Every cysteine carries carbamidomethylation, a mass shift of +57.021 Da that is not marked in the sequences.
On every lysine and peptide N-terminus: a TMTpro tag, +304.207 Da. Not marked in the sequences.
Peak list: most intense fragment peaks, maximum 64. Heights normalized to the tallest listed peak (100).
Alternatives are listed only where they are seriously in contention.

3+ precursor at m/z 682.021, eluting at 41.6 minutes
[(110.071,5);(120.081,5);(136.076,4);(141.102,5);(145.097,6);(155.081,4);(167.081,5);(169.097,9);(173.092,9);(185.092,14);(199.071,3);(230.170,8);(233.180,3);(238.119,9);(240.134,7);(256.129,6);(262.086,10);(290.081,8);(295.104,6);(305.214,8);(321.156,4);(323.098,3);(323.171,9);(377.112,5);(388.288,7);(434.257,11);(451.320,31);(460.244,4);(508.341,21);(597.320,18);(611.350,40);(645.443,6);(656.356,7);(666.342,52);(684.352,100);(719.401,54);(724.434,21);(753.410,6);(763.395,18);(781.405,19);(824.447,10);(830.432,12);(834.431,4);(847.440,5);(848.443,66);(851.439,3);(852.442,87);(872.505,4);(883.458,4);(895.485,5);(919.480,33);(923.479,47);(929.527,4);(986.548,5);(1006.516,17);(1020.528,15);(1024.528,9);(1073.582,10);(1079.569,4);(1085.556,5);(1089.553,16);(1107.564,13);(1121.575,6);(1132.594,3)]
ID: EYSPAATTAEN(-nh3)GGGK (medium)
Peak identities: 684.352 b3; 852.442 b5; 848.443 y6; 719.401 y5; 666.342 b3-H2O; 923.479 b6; 919.480 y7; 451.320 y1; 508.341 y2; 781.405 b4; 763.395 b4-H2O; 597.320 b2; 1006.516 b7-H2O; 1020.528 y8; 185.092 internal SP; 1107.564 b8-H2O; 830.432 y6-H2O; 434.257 b1; 824.447 a5; 169.097 internal PA; 173.092 internal AT; 1024.528 b7; 238.119 internal SPA-H2O; 305.214 intact tag; 240.134 internal PAA; 656.356 a3; 145.097 internal AT-CO; 256.129 internal SPA; 753.410 a4; 1121.575 y9; 141.102 internal PA-CO; 895.485 a6; 167.081 internal SP-H2O; 155.081 internal AT-H2O; 834.431 b5-H2O; 460.244 y7^2; 136.076 immonium Y

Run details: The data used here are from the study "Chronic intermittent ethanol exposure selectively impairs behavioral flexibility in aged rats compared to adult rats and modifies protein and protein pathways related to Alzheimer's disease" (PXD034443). The sample was prepared from Rattus norvegicus. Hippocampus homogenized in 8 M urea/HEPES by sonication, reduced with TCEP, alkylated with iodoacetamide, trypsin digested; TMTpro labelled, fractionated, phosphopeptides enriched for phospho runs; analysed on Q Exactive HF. Sample details: material: hippocampus; time: young adult (8 weeks old at start); tmt mix: ethanol gavage and water gavage rats; fraction: 18. Proteins were subjected to digestion with trypsin. The instrument used was Q Exactive HF.